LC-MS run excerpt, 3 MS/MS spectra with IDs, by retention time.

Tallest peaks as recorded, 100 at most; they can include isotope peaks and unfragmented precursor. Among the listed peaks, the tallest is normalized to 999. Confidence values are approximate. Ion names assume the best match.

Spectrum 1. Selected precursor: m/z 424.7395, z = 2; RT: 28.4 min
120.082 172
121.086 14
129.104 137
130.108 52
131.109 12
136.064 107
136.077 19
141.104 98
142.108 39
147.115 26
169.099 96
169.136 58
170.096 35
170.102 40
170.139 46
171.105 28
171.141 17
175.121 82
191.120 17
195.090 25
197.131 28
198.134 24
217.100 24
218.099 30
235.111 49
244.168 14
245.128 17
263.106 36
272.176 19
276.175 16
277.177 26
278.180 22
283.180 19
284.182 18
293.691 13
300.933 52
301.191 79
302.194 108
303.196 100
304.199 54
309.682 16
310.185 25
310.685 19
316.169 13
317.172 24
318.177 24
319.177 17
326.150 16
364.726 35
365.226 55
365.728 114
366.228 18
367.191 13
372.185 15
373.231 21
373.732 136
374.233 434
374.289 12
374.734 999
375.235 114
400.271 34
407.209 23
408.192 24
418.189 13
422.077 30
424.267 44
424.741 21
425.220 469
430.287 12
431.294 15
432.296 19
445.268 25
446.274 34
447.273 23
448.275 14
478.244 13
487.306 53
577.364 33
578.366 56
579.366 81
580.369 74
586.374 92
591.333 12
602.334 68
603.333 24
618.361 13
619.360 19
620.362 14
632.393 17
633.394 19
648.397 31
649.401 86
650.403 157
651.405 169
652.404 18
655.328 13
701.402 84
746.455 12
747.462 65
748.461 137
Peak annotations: y1 147.115 | y2 244.168 | y3 400.271 | y4 487.306 | y5 586.374 | y5++ 293.691 | y6 701.402 | b2 263.106 | y1-H2O 129.104 | a2 235.111 | parent++ 424.741 | imm. F 120.082 | imm. F isotope 121.086
Peptide candidates: {"FDVSRPK": 0.90}
Elemental formula: C38H61N11O11
Calculated monoisotopic mass: 847.4552 Da
Intensity explained: 12%
Backbone bonds with an ion: 6 of 6
Order not shown by the fragments: none

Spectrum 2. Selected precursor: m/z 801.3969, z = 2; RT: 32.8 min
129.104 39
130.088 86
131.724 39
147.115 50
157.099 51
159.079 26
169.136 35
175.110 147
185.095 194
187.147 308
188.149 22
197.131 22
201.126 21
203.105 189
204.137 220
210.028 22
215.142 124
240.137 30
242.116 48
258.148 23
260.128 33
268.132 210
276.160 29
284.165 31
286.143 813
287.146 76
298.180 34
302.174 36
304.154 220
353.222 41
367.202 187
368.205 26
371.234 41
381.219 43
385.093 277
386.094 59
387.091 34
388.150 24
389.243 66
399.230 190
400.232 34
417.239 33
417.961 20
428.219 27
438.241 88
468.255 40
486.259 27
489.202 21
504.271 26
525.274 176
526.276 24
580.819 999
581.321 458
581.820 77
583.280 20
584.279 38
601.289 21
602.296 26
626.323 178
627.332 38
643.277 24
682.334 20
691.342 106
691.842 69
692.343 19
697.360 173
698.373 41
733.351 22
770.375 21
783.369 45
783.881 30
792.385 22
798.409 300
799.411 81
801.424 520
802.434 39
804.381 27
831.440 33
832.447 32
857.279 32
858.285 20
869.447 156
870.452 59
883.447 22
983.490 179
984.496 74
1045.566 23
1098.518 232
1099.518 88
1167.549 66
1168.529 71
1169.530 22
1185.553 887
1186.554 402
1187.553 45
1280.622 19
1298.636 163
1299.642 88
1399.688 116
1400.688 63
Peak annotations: y1 147.115 | y2 204.137 | y3 367.202 | y4 438.241 | y5 525.274 | y6 626.323 | y7 697.360 | y8 798.409 | y9 869.447 | y10 983.490 | y11 1098.518 | y12 1185.553 | y13 1298.636 | y14 1399.688 | b2 203.105 | b3 304.154 | b4 417.239 | b5 504.271 | b7 733.351 | b8 804.381 | y1-H2O 129.104 | y1-NH3 130.088 | y12-H2O 1167.549 | y12-NH3 1168.529 | y12-H2O++ 584.279 | y13-H2O 1280.622 | y14-H2O++ 691.342 | b2-H2O 185.095 | b3-H2O 286.143 | b4-H2O 399.230 | b5-H2O 486.259 | b6-H2O 601.289 | a2 175.110 | a3 276.160 | a4 389.243 | parent-H2O++ 792.385 | internal SA 159.079 | internal TI-CO 187.147 | internal TI-H2O 197.131 | internal IS 201.126 | internal TI 215.142 | internal ATS-H2O 242.116 | internal ATS 260.128 | internal TIS-H2O 284.165 | internal TIS 302.174 | internal SDNA 388.150 | internal TI-CO isotope 188.149 | b3-H2O isotope 287.146 | y3 isotope 368.205 | b4-H2O isotope 400.232 | y5 isotope 526.276 | y6 isotope 627.332 | y14-H2O++ isotope 691.842 | y14-H2O++ 2nd isotope 692.343 | y8 isotope 799.411 | y9 isotope 870.452 | y10 isotope 984.496 | y11 isotope 1099.518 | y12-NH3 isotope 1169.530 | y12 isotope 1186.554 | y12 2nd isotope 1187.553 | y13 isotope 1299.642 | y14 isotope 1400.688
Peptide candidates: {"TTTISDNATATSAYGK": 0.99}
Elemental formula: C66H108N18O28
Calculated monoisotopic mass: 1600.7580 Da
Intensity explained: 68%
Backbone bonds with an ion: 14 of 15
Protein: Trypsin-like peptidase domain-containing protein (KII88_08475, A0AB35G195)
Location: 48-63
Organism: Leuconostoc gelidum
Order not shown by the fragments: none

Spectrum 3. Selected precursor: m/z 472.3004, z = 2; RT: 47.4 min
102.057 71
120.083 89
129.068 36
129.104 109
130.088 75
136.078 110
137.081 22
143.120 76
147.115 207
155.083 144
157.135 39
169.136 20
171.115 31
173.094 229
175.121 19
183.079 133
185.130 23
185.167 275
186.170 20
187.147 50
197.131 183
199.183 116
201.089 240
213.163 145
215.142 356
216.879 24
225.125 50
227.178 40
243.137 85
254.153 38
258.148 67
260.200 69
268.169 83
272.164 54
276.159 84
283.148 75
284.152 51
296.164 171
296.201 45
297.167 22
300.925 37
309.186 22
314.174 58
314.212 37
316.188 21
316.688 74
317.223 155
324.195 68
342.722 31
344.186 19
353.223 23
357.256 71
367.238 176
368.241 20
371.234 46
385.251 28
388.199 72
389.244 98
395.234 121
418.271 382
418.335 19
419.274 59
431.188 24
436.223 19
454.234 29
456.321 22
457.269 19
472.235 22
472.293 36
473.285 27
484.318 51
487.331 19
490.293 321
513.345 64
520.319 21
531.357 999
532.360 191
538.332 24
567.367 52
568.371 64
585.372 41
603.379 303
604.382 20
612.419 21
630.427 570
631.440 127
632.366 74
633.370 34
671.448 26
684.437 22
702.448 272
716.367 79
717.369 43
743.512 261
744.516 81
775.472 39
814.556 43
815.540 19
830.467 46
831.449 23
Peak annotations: y1 147.115 | y2 260.200 | y3 317.223 | y4 418.271 | y5 531.357 | y6 630.427 | y7 743.512 | y8 814.556 | b2 201.089 | b3 314.174 | y1-H2O 129.104 | y1-NH3 130.088 | y5-H2O 513.345 | y6-H2O 612.419 | b2-H2O 183.079 | b3-H2O 296.164 | b4-H2O 395.234 | a1 102.057 | a2 173.094 | internal GI-CO 143.120 | internal AL-CO 157.135 | internal GI 171.115 | internal AL 185.130 | internal LV-CO 185.167 | internal LT-CO 187.147 | internal LT-H2O 197.131 | internal LV 213.163 | internal LT 215.142 | internal LTG-H2O 254.153 | internal LTG 272.164 | internal VLT-H2O 296.201 | internal VLT 314.212 | internal VLTG 371.234 | internal LTGI 385.251 | internal LV-CO isotope 186.170 | b3-H2O isotope 297.167 | y4 isotope 419.274 | y5 isotope 532.360 | y7 isotope 744.516
Peptide candidates: {"EALVLTGIK": 0.99}
Elemental formula: C43H78N10O13
Calculated monoisotopic mass: 942.5750 Da
Intensity explained: 60%
Backbone bonds with an ion: 8 of 8
Protein: Zinc-dependent alcohol dehydrogenase family protein (KII88_01880, A0AB35FY11)
Location: 2-10
Organism: Leuconostoc gelidum
Order not shown by the fragments: none

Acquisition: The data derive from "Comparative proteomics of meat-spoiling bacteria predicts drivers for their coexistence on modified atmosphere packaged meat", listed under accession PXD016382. Conditions of this sample: material: bacterial cells; medium: meat simulation medium; time: exponential growth phase. Protease: trypsin. Recorded with HCD fragmentation (instrument: Q Exactive HF-X).